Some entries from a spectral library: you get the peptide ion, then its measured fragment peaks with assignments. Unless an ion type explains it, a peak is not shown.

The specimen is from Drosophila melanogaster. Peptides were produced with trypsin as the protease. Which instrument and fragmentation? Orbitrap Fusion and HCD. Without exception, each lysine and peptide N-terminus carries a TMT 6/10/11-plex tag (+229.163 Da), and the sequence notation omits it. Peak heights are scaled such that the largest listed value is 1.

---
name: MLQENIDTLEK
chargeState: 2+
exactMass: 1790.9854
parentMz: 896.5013
mz_array: [200.14,217.08,228.13,230.17,242.15,244.09,258.11,312.16,330.17,333.22,359.25,361.21,371.19,372.15,376.28,446.30,474.30,485.24,487.31,505.32,574.36,602.35,618.40,701.44,703.40,719.45,731.40,816.47,817.45,828.41,834.48,845.44,887.50,887.99,930.53,947.56,958.52,1044.58,1055.54,1056.52,1061.61,1073.55,1146.61,1156.59,1172.64,1174.60,1190.65,1259.69,1269.67,1287.68,1300.70,1301.68,1318.71,1416.73,1431.79]
intensity_array: [0.01,0.01,0.01,1.00,0.03,0.01,0.02,0.02,0.01,0.29,0.01,0.62,0.01,0.02,0.45,0.11,0.38,0.02,0.03,0.25,0.09,0.33,0.15,0.02,0.09,0.43,0.27,0.02,0.07,0.02,0.22,0.34,0.04,0.09,0.07,0.09,0.12,0.02,0.01,0.03,0.11,0.29,0.02,0.03,0.02,0.09,0.08,0.01,0.02,0.04,0.01,0.04,0.04,0.05,0.05]
ion: ["NI-CO internal","DT internal","NI internal","cleaved tag","LQ internal","EN internal","QE internal","IDT-H2O internal","IDT internal","a_1","y_1-NH3","b_1","LQE internal","QEN internal","y_1","a_2","b_2","LQEN internal","y_2-H2O","y_2","a_3","b_3","y_3","y_4-H2O","a_4","y_4","b_4","y_5-H2O","y_5-NH3","b_5-NH3","y_5","b_5","parent-H2O²⁺","parent-NH3²⁺","y_6-NH3","y_6","b_6","y_7-NH3","b_7-H2O","b_7-NH3","y_7","b_7","a_8","b_8-H2O","y_8-H2O","b_8","y_8","a_9","b_9-H2O","b_9","y_9-H2O","y_9-NH3","y_9","b_10","y_10"]
Estimated probability: 99%

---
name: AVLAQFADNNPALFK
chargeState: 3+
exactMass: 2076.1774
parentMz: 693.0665
mz_array: [120.08,141.10,169.10,187.07,191.12,200.10,212.10,219.11,229.09,230.08,230.17,273.21,282.18,283.14,301.11,301.21,334.14,344.12,347.17,372.28,376.28,400.28,402.76,485.37,513.36,523.34,556.40,584.40,636.43,684.46,707.47,712.46,804.52,831.53,842.50,859.53,918.56,930.56,1045.59,1159.64,1256.65,1257.65,1273.68,1274.68]
intensity_array: [0.43,0.10,0.18,0.02,0.03,0.05,0.03,0.05,0.04,0.04,0.36,0.05,0.07,0.02,0.02,0.18,0.05,0.02,0.02,0.07,0.56,0.39,0.05,0.04,0.61,0.87,0.03,0.62,0.64,0.12,0.30,1.00,0.60,0.05,0.04,0.22,0.03,0.10,0.11,0.06,0.03,0.04,0.04,0.05]
ion: ["imm. F","PA-CO internal","PA internal","AD internal","FA-CO internal","AQ internal","NP internal","FA internal","NN internal","DN internal","cleaved tag","a_1","PAL internal","NPA internal","ADN internal","b_1","FAD internal","DNN internal","AQF internal","a_2","y_1","b_2","y_5²⁺","a_3","b_3","y_2","a_4","b_4","y_3","a_5","y_4","b_5","y_5","a_6","b_6-NH3","b_6","y_6","b_7","b_8","b_9","b_10-NH3","b_10-NH3+i","b_10","b_10+i"]
Estimated probability: 99%